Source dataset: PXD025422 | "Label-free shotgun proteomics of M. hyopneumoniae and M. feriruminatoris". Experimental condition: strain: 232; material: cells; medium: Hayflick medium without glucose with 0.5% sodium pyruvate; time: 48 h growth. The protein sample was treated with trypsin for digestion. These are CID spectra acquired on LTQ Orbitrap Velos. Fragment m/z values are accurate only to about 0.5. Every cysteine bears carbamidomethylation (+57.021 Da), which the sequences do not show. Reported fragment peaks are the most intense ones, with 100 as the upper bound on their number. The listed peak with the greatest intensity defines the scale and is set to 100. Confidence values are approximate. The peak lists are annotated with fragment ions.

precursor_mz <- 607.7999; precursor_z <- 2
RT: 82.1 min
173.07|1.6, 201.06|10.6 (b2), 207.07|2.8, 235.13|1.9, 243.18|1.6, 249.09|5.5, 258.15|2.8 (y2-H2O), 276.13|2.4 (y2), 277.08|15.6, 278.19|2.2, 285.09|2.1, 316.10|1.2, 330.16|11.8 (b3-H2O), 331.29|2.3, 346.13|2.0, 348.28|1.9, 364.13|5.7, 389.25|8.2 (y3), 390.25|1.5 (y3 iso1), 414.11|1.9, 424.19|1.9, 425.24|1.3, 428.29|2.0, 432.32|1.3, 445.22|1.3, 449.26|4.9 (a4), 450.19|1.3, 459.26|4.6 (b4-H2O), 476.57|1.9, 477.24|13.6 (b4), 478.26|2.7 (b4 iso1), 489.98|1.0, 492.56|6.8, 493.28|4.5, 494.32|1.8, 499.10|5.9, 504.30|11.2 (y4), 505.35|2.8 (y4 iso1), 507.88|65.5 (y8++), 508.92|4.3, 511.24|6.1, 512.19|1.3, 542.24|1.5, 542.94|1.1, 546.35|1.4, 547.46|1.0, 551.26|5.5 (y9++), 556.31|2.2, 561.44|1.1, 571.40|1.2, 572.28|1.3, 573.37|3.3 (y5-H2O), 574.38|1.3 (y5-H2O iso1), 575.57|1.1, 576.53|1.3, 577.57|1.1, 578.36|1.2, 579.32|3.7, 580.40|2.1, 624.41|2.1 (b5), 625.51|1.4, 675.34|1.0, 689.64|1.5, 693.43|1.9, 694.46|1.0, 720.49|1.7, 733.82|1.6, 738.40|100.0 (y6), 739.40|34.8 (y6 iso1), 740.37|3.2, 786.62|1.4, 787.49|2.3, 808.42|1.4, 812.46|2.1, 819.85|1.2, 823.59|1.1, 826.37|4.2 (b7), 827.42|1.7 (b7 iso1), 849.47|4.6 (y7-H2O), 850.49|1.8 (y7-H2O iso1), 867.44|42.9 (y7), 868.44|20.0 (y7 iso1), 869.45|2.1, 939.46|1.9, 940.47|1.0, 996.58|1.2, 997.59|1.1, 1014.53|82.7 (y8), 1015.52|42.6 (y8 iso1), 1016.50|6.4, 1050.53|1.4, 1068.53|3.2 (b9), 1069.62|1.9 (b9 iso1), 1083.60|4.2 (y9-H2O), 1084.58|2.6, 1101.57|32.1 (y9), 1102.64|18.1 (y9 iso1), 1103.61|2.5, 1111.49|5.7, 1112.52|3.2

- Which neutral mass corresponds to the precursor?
  The neutral mass is 1213.585 Da, from (m/z − 1.00728) × 2.

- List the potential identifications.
  ISFEFSDLEK (confidence 99%)

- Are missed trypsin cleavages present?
  Zero missed sites.

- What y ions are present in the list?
  y2, y3, y4, y6, y7, y8 and y9.

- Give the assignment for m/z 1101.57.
  The ion y9 gives the peak at m/z 1101.57; it corresponds to the last 9 residues (SFEFSDLEK), charge 1+.

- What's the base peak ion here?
  Peak m/z 738.40 -> y6: the last 6 residues (FSDLEK), charge 1+.